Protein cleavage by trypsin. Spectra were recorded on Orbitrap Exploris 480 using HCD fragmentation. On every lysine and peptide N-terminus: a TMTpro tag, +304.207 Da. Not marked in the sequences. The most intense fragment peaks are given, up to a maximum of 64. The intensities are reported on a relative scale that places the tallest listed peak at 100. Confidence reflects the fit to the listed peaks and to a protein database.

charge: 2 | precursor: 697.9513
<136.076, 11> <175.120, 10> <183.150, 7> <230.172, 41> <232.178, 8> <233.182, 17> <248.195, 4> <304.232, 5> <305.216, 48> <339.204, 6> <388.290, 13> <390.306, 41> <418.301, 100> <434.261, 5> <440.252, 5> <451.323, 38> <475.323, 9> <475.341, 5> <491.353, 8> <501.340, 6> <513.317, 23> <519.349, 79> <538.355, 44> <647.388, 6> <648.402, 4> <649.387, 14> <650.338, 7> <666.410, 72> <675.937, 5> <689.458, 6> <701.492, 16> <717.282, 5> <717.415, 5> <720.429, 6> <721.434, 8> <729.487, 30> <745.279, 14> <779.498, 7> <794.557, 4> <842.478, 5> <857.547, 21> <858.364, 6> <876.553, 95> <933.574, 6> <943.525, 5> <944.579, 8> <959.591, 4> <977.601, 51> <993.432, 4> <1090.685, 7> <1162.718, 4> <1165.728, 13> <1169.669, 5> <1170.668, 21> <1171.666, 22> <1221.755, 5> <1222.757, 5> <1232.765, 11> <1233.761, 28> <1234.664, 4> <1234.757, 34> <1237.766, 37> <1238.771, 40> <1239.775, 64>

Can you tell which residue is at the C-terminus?
K, lysine.

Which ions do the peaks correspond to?
whole tag 305.216 | PIQ internal 339.204 | a1 390.306 | b1 418.301 | TPIQ internal 440.252 | y1 451.323 | a2 491.353 | b2-H2O 501.340 | b2 519.349 | y2 538.355 | y3-H2O 648.402 | y3-NH3 649.387 | y3 666.410 | a4 701.492 | b4 729.487 | y4 779.498 | b5 857.547 | y5 876.553 | b6 944.579 | y6-H2O 959.591 | y6 977.601

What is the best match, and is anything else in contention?
ITPIQSK
Probability: 0.99

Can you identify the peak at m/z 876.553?
m/z 876.553 represents y5, namely the last 5 residues (PIQSK), charge 1+.